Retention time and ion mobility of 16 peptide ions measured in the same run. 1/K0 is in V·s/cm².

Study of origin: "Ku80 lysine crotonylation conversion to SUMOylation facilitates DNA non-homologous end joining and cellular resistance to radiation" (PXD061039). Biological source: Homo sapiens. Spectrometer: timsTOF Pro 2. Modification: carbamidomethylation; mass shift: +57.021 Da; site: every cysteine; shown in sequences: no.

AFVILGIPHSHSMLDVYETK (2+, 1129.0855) RT 59.1 min; 1/K0 = 1.346
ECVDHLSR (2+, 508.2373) RT 0.3 min; 1/K0 = 0.840
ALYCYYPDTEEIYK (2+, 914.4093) RT 47.1 min; 1/K0 = 1.135
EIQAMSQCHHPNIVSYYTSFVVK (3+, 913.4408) RT 53.4 min; 1/K0 = 1.012
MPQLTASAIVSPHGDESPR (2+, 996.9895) RT 35.0 min; 1/K0 = 1.244
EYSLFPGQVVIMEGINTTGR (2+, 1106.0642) RT 78.4 min; 1/K0 = 1.256
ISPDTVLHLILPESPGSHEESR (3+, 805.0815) RT 68.8 min; 1/K0 = 0.990
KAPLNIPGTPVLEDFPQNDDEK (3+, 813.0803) RT 55.2 min; 1/K0 = 0.949
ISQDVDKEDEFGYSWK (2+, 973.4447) RT 33.5 min; 1/K0 = 1.137
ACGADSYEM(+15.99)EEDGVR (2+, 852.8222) RT 11.3 min; 1/K0 = 1.034
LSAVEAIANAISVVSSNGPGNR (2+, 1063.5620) RT 82.9 min; 1/K0 = 1.218
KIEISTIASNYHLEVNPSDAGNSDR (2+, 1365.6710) RT 44.2 min; 1/K0 = 1.340
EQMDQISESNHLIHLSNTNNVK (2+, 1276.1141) RT 30.0 min; 1/K0 = 1.304
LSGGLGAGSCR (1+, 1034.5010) RT 6.8 min; 1/K0 = 1.137
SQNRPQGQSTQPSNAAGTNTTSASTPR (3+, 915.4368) RT 5.8 min; 1/K0 = 0.975
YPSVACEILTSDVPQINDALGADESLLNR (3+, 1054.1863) RT 82.3 min; 1/K0 = 1.077